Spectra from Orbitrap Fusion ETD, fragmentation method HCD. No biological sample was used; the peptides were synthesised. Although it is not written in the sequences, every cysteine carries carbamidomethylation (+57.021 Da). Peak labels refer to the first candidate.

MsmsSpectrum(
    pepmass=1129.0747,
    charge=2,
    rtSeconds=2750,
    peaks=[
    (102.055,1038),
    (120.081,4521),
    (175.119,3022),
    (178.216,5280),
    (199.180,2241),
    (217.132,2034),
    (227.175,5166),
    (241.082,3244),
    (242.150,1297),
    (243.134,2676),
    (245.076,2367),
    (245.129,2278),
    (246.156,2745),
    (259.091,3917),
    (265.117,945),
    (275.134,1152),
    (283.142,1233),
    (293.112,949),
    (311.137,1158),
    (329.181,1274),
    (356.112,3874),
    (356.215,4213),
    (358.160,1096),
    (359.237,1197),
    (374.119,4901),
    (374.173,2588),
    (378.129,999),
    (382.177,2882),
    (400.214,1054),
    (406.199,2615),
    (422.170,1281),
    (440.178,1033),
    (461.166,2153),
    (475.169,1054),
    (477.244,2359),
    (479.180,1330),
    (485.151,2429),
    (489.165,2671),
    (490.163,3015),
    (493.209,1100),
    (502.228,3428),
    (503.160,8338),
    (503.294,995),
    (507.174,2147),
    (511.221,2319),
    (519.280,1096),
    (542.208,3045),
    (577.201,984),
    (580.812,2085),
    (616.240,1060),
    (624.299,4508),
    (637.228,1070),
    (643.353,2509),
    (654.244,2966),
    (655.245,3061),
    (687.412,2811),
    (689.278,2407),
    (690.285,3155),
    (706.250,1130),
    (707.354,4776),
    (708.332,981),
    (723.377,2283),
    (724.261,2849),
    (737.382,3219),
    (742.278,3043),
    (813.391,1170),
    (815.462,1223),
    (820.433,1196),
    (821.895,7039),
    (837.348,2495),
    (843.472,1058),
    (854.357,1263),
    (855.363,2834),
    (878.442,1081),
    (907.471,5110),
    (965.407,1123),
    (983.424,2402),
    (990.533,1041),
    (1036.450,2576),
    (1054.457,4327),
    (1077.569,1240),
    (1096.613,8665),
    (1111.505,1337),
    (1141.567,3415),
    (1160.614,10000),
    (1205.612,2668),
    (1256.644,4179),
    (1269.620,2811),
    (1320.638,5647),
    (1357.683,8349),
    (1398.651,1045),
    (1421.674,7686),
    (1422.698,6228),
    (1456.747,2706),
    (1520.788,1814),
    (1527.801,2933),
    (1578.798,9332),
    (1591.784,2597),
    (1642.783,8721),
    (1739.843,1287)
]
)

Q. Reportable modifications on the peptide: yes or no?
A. Yes, it carries oxidation on M11.

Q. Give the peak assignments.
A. y(10) 1160.614, y(10)-CH4SO 1096.613, y(12)-CH4SO 1357.683, y(12) 1421.674, y(12) M+1 1422.698, y(11) 1320.638, b(2) 227.175, imm. F 120.081, b(3) 356.215, y(11)-CH4SO 1256.644, b(6) 737.382, y(1) 175.119, y(14)-CH4SO 1527.801, int(YFA) 382.177, y(6) 687.412, y(2) 246.156, y(13)-CH4SO 1456.747, int(LEY) 406.199, y(14) 1591.784, int(EYFA) 511.221, a(2) 199.180, y(10)++ 580.812, int(EYF-H2O) 422.170, int(QSL) 329.181, y(7) 815.462, y(3) 359.237, b(4) 519.280, imm. E 102.055, int(EYF) 440.178

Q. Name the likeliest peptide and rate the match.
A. ILEYFAVTCPM[Oxidation]TQSLQIAR
Match probability: 99%
Probably co-isolated: EDEEIPFEQSFSIGM[Oxidation]SQIR (2+), giving b(2) 245.076, b(3) 374.119, b(4) 503.160, y(4) 503.294, b(5) 616.240, y(6) 707.354, y(7) 820.433, y(8) 907.471, y(10) 1141.567, y(11) 1269.620, y(12) 1398.651, y(14) 1642.783